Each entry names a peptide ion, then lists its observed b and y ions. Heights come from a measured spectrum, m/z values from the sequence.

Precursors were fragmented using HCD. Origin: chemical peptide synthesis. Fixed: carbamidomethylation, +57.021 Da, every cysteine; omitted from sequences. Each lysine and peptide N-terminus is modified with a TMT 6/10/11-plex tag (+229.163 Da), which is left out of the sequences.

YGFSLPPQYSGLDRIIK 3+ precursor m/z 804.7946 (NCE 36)
> 376.276,846 = y1
> 379.776,385 = y4++
> 393.234,154 = b1
> 450.255,77 = b2
> 489.360,308 = y2
> 597.323,154 = b3
> 684.355,461 = b4
> 759.946,154 = y11++
> 797.440,692 = b5
> 808.472,1000 = y12++
> 865.014,154 = y13++
> 908.530,77 = y14++
> 1010.575,231 = y16++
> 1019.054,77 = b16++
> 1119.604,231 = b8
> 1615.937,154 = y12

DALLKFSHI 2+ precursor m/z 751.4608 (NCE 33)
> 269.161,130 = y2
> 345.197,250 = b1
> 356.193,70 = y3
> 416.234,130 = b2
> 500.334,170 = b5++
> 503.261,50 = y4
> 529.318,150 = b3
> 573.868,150 = b6++
> 617.384,340 = b7++
> 642.402,100 = b4
> 685.913,1000 = b8++
> 860.519,90 = y5
> 973.603,110 = y6
> 999.660,60 = b5
> 1146.729,70 = b6
> 1157.724,80 = y8
> 1233.761,70 = b7

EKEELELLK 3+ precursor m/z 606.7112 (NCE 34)
> 358.739,70 = b2++
> 359.213,60 = b1
> 376.276,400 = y1
> 423.260,190 = b3++
> 487.782,660 = b4++
> 489.360,360 = y2
> 544.324,330 = b5++
> 602.444,310 = y3
> 608.845,1000 = b6++
> 665.387,460 = b7++
> 716.471,10 = b2
> 721.929,190 = b8++
> 730.460,120 = y8++
> 731.486,190 = y4
> 844.570,110 = y5
> 973.613,40 = y6
> 1087.640,10 = b5
> 1102.656,20 = y7
> 1216.682,30 = b6
> 1329.767,10 = b7

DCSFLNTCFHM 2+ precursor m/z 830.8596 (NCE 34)
> 287.117,1000 = y2
> 345.197,170 = b1
> 434.186,130 = y3
> 505.228,90 = b2
> 592.260,220 = b3
> 594.216,60 = y4
> 695.264,50 = y5
> 739.328,550 = b4
> 756.334,60 = b10++
> 809.307,30 = y6
> 852.412,430 = b5
> 922.391,20 = y7
> 966.455,280 = b6
> 1067.503,130 = b7
> 1227.534,170 = b8
> 1374.602,100 = b9

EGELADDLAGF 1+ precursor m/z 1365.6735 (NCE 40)
> 166.086,10 = y1
> 359.213,370 = b1
> 416.234,280 = b2
> 545.277,1000 = b3
> 658.361,220 = b4
> 729.398,80 = b5
> 844.425,170 = b6
> 959.452,300 = b7
> 1072.536,10 = b8

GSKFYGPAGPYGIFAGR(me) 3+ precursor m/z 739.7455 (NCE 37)
> 189.135,390 = y1
> 246.156,60 = y2
> 287.192,90 = b1
> 317.193,110 = y3
> 366.244,160 = b3++
> 374.224,60 = b2
> 439.779,420 = b4++
> 447.745,70 = y8++
> 464.262,220 = y4
> 521.310,520 = b5++
> 549.821,1000 = b6++
> 560.301,70 = y11++
> 577.346,100 = y5
> 588.812,20 = y12++
> 598.347,110 = b7++
> 633.866,560 = b8++
> 634.367,580 = y6
> 662.377,900 = b9++
> 710.903,20 = b10++
> 731.482,50 = b3
> 792.435,170 = b11++
> 797.430,140 = y7
> 820.945,570 = b12++
> 877.488,180 = b13++
> 878.550,100 = b4
> 894.483,290 = y8
> 922.506,30 = y15++
> 951.022,60 = b14++
> 951.505,430 = y9
> 966.022,40 = y16++
> 1015.051,30 = b16++
> 1022.542,200 = y10
> 1041.613,90 = b5
> 1098.635,100 = b6
> 1119.595,210 = y11
> 1176.616,290 = y12
> 1266.725,40 = b8
> 1323.746,60 = b9
> 1339.679,120 = y13
> 1486.748,70 = y14

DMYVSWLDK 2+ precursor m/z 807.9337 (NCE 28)
> 345.197,270 = b1
> 376.276,1000 = y1
> 476.238,200 = b2
> 491.303,180 = y2
> 604.387,200 = y3
> 639.301,380 = b3
> 738.369,350 = b4
> 790.466,190 = y4
> 825.401,230 = b5
> 877.498,370 = y5
> 976.567,150 = y6
> 1011.481,90 = b6
> 1124.565,70 = b7
> 1139.630,70 = y7
> 1239.592,290 = b8
> 1270.670,40 = y8

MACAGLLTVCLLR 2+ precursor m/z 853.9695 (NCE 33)
> 175.119,1000 = y1
> 288.203,190 = y2
> 361.211,960 = b1
> 432.248,600 = b2
> 592.278,550 = b3
> 660.386,200 = y5
> 663.316,510 = b4
> 720.337,530 = b5
> 761.434,300 = y6
> 833.421,650 = b6
> 874.518,350 = y7
> 946.505,330 = b7
> 1044.623,550 = y9
> 1047.553,300 = b8
> 1115.661,300 = y10
> 1146.621,330 = b9
> 1275.691,440 = y11
> 1306.652,190 = b10
> 1346.728,590 = y12

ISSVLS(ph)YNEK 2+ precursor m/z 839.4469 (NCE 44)
> 343.254,400 = b1
> 376.276,520 = y1
> 430.286,1000 = b2
> 505.318,130 = y2
> 517.318,530 = b3
> 616.387,220 = b4
> 619.361,90 = y3
> 729.471,100 = b5
> 782.425,50 = y4

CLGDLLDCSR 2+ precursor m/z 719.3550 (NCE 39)
> 175.119,260 = y1
> 262.151,80 = y2
> 390.201,450 = b1
> 422.182,1000 = y3
> 503.285,120 = b2
> 537.209,70 = y4
> 560.306,60 = b3
> 650.293,40 = y5
> 675.333,630 = b4
> 763.377,380 = y6
> 788.417,220 = b5
> 878.404,30 = y7
> 901.501,70 = b6
> 935.425,80 = y8
> 1016.528,200 = b7
> 1048.509,80 = y9
> 1176.559,10 = b8

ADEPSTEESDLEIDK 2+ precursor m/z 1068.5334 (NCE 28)
> 301.207,120 = b1
> 376.276,1000 = y1
> 416.234,710 = b2
> 491.303,190 = y2
> 545.277,660 = b3
> 604.387,220 = y3
> 729.362,70 = b5
> 733.429,100 = y4
> 796.399,60 = y12++
> 846.513,330 = y5
> 959.452,90 = b7
> 1048.572,150 = y7
> 1088.495,110 = b8
> 1177.615,90 = y8
> 1290.553,270 = b10
> 1532.680,100 = b12
> 1591.790,290 = y12
> 1720.833,70 = y13
> 1760.791,100 = b14